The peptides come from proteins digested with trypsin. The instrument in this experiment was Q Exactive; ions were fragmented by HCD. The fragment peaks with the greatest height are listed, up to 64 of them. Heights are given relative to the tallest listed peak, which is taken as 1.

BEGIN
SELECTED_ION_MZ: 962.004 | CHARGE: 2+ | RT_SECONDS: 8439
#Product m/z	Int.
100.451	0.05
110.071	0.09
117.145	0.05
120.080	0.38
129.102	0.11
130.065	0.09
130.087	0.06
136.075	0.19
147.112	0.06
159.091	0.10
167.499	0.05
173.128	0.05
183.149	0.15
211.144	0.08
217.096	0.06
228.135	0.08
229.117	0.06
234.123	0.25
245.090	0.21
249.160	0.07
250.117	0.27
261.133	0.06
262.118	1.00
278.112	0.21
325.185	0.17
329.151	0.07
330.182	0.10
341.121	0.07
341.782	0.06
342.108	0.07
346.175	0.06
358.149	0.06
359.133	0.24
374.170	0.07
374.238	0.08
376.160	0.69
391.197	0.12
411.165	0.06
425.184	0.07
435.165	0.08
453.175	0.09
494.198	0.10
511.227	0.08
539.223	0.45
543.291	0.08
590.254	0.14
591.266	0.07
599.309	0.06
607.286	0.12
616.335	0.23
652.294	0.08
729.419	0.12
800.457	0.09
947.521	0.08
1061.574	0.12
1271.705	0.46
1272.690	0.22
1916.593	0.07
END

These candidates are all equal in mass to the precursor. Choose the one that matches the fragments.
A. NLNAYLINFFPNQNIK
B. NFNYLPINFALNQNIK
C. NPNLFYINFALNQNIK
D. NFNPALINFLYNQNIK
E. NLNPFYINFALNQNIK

Option B: NFNYLPINFALNQNIK. Number of matched b and y ions: 4 for A, 11 for B, 7 for C, 5 for D and 8 for E.

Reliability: confident
Peak labels: b(2) at 262.118; b(3) at 376.160; y(11) at 1271.705; b(4) at 539.223; F immonium at 120.080; internal NY-CO at 250.117; a(2) at 234.123; b(3)-NH3 at 359.133; y(5) at 616.335; b(2)-NH3 at 245.090; internal NY at 278.112; Y immonium at 136.075; internal PIN at 325.185; internal LP-CO at 183.149; y(9) at 1061.574; internal NYL at 391.197; y(6) at 729.419; y(1)-H2O at 129.102; y(7) at 800.457; y(3) at 374.238; internal PINFA at 543.291; y(8) at 947.521; a(4) at 511.227; internal LP at 211.144; internal IN at 228.135; y(1) at 147.112; y(5)-NH3 at 599.309; b(3)-H2O at 358.149; y(1)-NH3 at 130.087